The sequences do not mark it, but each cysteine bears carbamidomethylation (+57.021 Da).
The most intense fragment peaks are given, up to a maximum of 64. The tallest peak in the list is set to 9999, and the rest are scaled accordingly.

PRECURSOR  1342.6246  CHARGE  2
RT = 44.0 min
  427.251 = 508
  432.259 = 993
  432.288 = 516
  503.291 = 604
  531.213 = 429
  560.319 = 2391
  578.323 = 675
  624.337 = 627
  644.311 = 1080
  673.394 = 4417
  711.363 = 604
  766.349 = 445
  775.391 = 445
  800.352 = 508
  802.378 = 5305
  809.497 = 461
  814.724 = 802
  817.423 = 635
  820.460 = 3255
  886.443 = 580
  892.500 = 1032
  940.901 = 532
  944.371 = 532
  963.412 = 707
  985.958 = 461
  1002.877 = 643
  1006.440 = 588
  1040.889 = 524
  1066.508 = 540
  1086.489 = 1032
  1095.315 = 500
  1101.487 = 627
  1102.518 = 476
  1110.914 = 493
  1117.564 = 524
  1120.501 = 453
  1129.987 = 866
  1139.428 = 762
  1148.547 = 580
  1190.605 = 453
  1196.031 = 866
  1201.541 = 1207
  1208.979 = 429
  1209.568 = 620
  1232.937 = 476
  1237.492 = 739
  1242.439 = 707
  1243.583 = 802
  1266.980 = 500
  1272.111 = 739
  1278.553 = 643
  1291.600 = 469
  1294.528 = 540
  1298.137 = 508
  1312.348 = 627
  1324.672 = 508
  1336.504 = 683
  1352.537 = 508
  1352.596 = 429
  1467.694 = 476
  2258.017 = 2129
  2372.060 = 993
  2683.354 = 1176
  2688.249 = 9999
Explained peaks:
427.251: b4
432.259: y4
503.291: y5
560.319: y6
644.311: b6
673.394: y7
802.378: b8
820.460: y8
1120.501: y21-H2O²⁺
2258.017: y21
Peptide: EALLGCASPECYQDQAAFLGASIGR
Est. probability: 0.90
Elemental formula: C114H178N32O39S2; Precursor mass error: -0.9 ppm; Matched intensity: 33%; Backbone bonds with an ion: 8 of 24; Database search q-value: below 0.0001; Protein match: Aldose 1-epimerase (galM, P0A9C3); Position in protein: 51-75; Observed mass: 2683.235 Da; Stretches of unproven order: E1-L4, G5-C6, A7-S8, P9-A17, S22-R25

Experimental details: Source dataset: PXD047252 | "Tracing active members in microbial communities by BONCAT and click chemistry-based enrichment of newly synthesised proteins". The study's record names Saccharomyces cerevisiae and Escherichia coli str. K-12 substr. W3110. Experimental condition: extract: newly synthesised protein eluate (amino acid-blocked streptavidin beads). Enzymatic digestion was performed using trypsin. Data acquired on Bruker Daltonics timsTOF series.